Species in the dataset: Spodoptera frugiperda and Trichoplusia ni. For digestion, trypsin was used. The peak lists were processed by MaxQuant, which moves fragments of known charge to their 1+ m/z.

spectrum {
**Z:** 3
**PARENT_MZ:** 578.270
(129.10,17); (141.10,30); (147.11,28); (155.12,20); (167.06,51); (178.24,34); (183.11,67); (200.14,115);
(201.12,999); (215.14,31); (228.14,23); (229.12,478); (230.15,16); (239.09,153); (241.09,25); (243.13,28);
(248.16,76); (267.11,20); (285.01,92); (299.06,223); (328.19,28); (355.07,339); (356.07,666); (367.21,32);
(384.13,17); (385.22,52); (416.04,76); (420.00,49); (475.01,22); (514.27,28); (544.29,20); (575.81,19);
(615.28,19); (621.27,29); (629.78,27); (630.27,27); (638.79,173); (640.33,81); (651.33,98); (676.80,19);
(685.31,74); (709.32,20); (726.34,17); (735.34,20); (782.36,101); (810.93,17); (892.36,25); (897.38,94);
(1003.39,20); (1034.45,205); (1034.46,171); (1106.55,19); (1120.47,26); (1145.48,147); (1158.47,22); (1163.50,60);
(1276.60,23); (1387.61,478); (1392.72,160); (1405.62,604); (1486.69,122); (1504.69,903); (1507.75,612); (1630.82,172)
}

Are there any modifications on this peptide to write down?
None.

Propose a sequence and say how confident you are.
DLVELEHDMHEHTK
Confidence in the match: 99%

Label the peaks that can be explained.
| m/z | ion |
|---|---|
| 129.10 | y1-H2O |
| 147.11 | y1 |
| 201.12 | a2 |
| 215.14 | internal EL-CO |
| 229.12 | b2 |
| 230.15 | y2-H2O |
| 243.13 | internal EL |
| 248.16 | y2 |
| 267.11 | internal EH |
| 328.19 | b3 |
| 367.21 | y3-H2O |
| 385.22 | y3 |
| 514.27 | y4 |
| 629.78 | y10-H2O^2 |
| 630.27 | y10-NH3^2 |
| 638.79 | y10^2 |
| 651.33 | y5 |
| 782.36 | y6 |
| 897.38 | y7 |
| 1034.45 | y8 |
| 1145.48 | y9-H2O |
| 1163.50 | y9 |
| 1387.61 | y11-H2O |
| 1405.62 | y11 |
| 1486.69 | y12-H2O |
| 1504.69 | y12 |

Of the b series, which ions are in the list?
b2 and b3.

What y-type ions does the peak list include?
y1, y2, y3, y4, y5, y6, y7, y8, y9, y10, y11 and y12.

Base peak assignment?
m/z 201.12 is a2: the first 2 residues (DL), charge 1+, minus CO.